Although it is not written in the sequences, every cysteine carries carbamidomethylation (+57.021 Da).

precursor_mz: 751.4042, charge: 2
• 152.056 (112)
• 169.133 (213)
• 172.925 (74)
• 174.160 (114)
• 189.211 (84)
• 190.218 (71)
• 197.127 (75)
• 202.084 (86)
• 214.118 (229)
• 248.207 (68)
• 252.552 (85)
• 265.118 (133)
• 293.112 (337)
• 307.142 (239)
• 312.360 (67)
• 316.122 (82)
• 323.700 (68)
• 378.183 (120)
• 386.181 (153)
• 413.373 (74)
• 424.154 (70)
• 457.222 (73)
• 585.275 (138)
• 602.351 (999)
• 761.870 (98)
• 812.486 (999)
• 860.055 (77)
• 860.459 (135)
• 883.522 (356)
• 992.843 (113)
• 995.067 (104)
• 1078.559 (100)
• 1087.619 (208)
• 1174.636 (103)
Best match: VNNSGFAPLPTGISK (0.90)
PTMs: none
Chemical formula: C67H108N18O21
Cleavages seen: 6 of 14
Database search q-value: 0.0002
Peaks accounted for: [(602.351, "y6"), (812.486, "y8"), (883.522, "y9"), (214.118, "b2"), (1087.619, "y11"), (1174.636, "y12"), (202.084, "internal-NS"), (316.122, "internal-NNS")]

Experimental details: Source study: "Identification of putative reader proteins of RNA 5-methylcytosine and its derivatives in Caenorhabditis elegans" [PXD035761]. In terms of species, the sample is from Caenorhabditis elegans. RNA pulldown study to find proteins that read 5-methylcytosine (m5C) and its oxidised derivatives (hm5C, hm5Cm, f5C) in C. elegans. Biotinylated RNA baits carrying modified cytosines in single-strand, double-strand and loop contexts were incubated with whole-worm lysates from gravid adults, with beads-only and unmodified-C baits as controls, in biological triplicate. Sample details: material: whole worm lysate, RNA bait pulldown; time: gravid adult; medium: NGM plates with E. coli HB101. Protease used: trypsin. Spectra were acquired on Q Exactive. The peak lists were processed by MaxQuant, which moves fragments of known charge to their 1+ m/z.